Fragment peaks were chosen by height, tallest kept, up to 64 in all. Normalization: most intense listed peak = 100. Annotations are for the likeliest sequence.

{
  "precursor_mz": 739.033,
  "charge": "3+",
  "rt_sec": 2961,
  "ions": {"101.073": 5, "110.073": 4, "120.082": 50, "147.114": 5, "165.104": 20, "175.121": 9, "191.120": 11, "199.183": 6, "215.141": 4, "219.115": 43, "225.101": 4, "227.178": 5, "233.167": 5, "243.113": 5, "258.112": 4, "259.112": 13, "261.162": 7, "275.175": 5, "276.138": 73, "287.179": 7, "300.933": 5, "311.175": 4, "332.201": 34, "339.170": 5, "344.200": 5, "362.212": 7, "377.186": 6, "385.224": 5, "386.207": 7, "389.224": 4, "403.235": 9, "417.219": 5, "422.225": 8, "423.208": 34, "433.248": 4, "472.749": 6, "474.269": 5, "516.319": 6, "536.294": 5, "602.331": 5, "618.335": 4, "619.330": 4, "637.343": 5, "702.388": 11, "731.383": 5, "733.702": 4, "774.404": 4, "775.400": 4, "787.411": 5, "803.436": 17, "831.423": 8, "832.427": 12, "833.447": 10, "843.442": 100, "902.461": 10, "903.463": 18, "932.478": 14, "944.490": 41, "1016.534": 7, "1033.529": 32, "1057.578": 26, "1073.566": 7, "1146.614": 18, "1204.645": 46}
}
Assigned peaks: y1 +R (175.121); y3 +ID (403.235); y4 +A (474.269); y5 +Q (602.331); y7 +NA (787.411); b3 +[Gln->pyro-Glu]-QNI (339.170); y3-H2O (385.224); y3-NH3 (386.207); a3 (311.175); immonium Q (101.073); immonium H (110.073); immonium F (120.082)
Match: [Gln->pyro-Glu]-QNIVFWHSM[Oxidation]TGQNAQAIDR 0.90
PTMs: cyclisation to pyroglutamate on the N-terminus and oxidation on M9
Molecular formula: C96H143N29O30S
Calculated monoisotopic mass: 2214.0276 Da
Intensity explained: 13%
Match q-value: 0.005
Stretches of unproven order: Q1-I3, V4-Q12, N13-A14, I17-D18
Probable second peptide in the scan: FAILTETGEIQQK, charge 2, m/z 739.41; its peaks: y1 (147.114); b2 (219.115); y2 (275.175); b3 (332.201); y4 (516.319); y6 (702.388); y7 (803.436); b8 (833.447); y8 (932.478); y9 (1033.529); y10 (1146.614)

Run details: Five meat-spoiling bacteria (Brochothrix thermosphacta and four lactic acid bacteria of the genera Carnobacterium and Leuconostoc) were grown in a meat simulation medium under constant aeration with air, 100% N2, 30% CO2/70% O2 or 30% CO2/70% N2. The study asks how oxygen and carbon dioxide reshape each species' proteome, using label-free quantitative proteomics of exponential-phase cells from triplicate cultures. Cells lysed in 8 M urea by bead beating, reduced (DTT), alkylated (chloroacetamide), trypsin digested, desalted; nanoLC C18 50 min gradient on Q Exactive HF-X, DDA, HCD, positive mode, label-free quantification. Sample details: material: bacterial cells; medium: meat simulation medium; time: exponential growth phase. Cleaved with trypsin. Acquired on Q Exactive HF-X with HCD.